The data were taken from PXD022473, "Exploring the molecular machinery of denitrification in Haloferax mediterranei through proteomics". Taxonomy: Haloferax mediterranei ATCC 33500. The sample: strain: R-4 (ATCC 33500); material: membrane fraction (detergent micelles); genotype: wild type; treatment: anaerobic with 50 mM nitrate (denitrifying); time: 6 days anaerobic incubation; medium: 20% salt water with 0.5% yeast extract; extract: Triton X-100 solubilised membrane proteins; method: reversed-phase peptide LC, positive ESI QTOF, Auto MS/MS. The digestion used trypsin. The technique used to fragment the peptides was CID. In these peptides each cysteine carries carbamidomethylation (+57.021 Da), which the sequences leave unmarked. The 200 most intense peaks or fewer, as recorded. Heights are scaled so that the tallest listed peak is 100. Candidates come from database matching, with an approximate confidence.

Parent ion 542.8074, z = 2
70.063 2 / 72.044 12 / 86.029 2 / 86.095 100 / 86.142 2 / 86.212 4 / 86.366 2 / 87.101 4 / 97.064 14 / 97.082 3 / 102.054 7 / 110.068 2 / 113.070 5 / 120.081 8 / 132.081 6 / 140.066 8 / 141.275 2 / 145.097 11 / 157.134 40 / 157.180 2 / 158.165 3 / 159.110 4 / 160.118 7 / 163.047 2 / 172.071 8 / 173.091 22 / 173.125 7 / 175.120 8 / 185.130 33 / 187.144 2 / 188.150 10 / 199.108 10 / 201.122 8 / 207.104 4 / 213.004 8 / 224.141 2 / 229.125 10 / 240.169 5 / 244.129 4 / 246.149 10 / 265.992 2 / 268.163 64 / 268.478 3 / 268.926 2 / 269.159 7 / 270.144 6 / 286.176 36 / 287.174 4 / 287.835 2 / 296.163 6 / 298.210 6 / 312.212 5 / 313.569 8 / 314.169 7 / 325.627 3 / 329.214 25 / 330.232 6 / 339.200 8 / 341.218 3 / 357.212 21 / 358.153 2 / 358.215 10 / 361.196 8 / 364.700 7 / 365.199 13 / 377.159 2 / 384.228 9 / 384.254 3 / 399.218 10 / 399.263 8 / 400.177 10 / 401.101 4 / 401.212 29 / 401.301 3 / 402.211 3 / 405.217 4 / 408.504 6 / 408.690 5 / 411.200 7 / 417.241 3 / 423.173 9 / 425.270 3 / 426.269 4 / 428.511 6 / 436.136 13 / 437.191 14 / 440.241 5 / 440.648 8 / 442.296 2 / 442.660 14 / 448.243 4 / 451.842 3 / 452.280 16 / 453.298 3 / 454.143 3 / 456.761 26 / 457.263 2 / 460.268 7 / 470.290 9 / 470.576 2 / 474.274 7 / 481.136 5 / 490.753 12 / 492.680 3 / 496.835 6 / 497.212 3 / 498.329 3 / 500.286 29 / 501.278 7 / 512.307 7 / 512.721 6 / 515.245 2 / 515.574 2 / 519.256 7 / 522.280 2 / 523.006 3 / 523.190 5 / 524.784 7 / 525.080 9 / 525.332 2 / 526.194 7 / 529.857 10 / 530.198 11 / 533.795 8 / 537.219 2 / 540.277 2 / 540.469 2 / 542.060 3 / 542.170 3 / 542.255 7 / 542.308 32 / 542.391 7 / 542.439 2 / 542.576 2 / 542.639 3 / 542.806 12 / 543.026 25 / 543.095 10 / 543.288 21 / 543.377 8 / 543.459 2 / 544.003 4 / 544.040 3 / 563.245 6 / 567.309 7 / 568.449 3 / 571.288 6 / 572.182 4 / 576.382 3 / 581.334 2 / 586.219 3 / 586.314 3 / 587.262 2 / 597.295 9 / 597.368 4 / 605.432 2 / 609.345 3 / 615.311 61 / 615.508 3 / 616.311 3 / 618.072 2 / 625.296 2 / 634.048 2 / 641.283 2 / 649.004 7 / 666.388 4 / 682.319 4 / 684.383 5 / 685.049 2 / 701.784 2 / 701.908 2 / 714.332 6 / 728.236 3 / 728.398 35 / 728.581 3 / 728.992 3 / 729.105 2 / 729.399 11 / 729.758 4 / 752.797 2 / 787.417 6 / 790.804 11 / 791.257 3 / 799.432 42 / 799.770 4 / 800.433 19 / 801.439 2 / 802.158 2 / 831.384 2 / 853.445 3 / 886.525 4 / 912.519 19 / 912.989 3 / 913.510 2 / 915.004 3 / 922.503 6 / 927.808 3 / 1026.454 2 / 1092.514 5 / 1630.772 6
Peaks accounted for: 86.095: L/I immonium, 268.163: b3-H2O, 615.311: y5, 799.432: y7, 157.134: internal-LA-CO, 286.176: b3, 728.398: y6, 185.130: internal-LA, 500.286: y4, 401.212: y3, 456.761: y8++, 173.091: b2, 357.212: b4, 800.433: y7 isotope, 912.519: y8, 452.280: b5-H2O, 542.806: precursor++, 145.097: a2, 358.215: b4 isotope, 470.290: b5, 597.295: y5-H2O, 175.120: y1, 399.263: internal-TLAL, 339.200: b4-H2O, 533.795: precursor-H2O++, 567.309: b6-H2O, 102.054: E immonium, 364.700: y6++, 298.210: internal-LAL, 684.383: b7, 448.243: y8-NH3++, 666.388: b7-H2O, 616.311: y5 isotope, 457.263: y8++ isotope, 70.063: P immonium, 801.439: y7 2nd isotope
Putative IDs:
  ATLALDVPER | 99%
Modifications: none
Elemental formula: C47H81N13O16
Calculated mass: 1083.5924 Da
Backbone bonds with an ion: 7 of 9
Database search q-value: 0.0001
Protein match: Menaquinone biosynthesis methyltransferase UbiE (ubiE, I3R8H9)
Residues whose order the peaks leave open: A1-T2, P8-E9